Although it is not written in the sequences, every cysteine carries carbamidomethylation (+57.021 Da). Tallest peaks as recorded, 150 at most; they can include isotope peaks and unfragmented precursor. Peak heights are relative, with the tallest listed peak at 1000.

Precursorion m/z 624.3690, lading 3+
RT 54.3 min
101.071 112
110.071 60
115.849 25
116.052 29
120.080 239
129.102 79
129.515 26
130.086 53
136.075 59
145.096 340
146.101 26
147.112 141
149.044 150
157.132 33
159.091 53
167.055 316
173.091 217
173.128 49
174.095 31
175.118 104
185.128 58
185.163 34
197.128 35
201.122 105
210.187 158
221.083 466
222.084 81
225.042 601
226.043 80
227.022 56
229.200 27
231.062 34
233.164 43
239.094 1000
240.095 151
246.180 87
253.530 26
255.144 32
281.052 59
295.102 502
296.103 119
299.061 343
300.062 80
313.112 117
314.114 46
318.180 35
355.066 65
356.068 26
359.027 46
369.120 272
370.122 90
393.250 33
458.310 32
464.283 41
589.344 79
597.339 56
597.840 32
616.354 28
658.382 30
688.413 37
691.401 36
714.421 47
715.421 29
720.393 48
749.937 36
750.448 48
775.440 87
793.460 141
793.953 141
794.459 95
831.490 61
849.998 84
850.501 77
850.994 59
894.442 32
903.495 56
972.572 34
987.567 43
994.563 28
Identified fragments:
147.112	y1 +K
246.180	y2 +V
393.250	y3 +F
197.128	y3^2+
464.283	y4 +A
691.401	y6 +VQ
972.572	y9 +PAL
714.421	y12^2+ +LWR
749.937	y13^2+ +A
793.460	y14^2+ +S
849.998	y15^2+ +I
173.091	b2 +TA
129.102	y1-H2O
130.086	y1-NH3
145.096	a2
318.180	internal AFV
101.071	Imm-Q
120.080	Imm-F
159.091	Imm-W
146.101	a2 iso1
174.095	b2 iso1
850.501	y15^2+ iso1
Peptide: TAISALWRPALVQAFVK
How sure: 99%
Also possible: none found
Intensity explained: 23% | Observed mass: 1870.085 Da

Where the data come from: The protease used was trypsin. Note that the instrument was Q Exactive HF-X.